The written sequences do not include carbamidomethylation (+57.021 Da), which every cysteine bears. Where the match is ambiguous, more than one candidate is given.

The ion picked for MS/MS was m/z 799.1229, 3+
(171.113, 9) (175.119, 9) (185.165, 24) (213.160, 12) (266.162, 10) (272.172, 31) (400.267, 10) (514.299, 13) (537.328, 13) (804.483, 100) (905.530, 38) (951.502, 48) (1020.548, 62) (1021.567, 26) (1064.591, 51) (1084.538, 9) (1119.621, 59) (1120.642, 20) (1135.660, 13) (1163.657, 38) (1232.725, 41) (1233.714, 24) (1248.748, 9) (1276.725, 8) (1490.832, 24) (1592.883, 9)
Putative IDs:
#1 GIVNRPEGQLVIVDTPGIHKPR	firm, 99%
Modified residues: none | Cleavages seen: 12 of 21 | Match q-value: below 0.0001 | Protein match: GTPase Era (era, A0AAD4A0A9)
Annotation:
- b2, 171.113
- y1, 175.119
- int IV-CO, 185.165
- int IV, 213.160
- int HK, 266.162
- y2, 272.172
- y3, 400.267
- y4, 537.328
- y7, 804.483
- y8, 905.530
- b9, 951.502
- y9, 1020.548
- b10, 1064.591
- y10, 1119.621
- a11, 1135.660
- b11, 1163.657
- y11, 1232.725
- a12, 1248.748
- b12, 1276.725
- b14, 1490.832

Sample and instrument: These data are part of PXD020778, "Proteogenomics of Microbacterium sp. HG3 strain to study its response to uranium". Origin (species): Microbacterium sp. Sample conditions: strain: HG3. Protease for the digest: trypsin. The measurements were made on Q Exactive HF.